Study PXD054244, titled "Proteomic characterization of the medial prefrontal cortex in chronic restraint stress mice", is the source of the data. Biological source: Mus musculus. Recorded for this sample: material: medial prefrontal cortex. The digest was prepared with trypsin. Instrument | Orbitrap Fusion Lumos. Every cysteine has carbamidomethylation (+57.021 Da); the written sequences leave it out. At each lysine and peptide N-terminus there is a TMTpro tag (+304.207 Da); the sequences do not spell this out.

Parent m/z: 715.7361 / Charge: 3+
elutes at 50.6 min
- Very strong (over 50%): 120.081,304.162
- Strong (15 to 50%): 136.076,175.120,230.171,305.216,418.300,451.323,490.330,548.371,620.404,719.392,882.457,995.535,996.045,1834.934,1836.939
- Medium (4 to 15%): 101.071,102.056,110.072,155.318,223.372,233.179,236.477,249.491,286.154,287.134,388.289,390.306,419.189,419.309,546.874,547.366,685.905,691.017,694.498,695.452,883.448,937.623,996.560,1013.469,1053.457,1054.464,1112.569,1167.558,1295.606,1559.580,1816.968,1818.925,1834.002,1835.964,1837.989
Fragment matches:
* 101.071 = imm(Q)
* 102.056 = imm(E)
* 120.081 = imm(F)
* 175.120 = y1+
* 286.154 = y2-H2O+
* 287.134 = y2-NH3+
* 304.162 = y2+
* 305.216 = intact tag
* 390.306 = a1+
* 418.300 = b1+
* 419.189 = y3+
* 490.330 = b3++
* 546.874 = b4++
* 620.404 = b5++
* 1053.457 = y8+
* 1054.464 = y8+ M+1
* 1295.606 = y10+
Best candidate: LKEIFMQVEDER
ID confidence: very high
Also possible: n/a
Modifications: only the fixed ones
Calculated monoisotopic mass: 2144.1797 Da
Precursor mass error: +3.2 ppm
Backbone bonds with an ion: 8 of 11
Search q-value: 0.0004
From protein: Myosin-10 (Myh10, Q61879)
Residues: 1851-1862
Precursor neutral mass: 2144.186 Da
Stretches of unproven order: M6-E9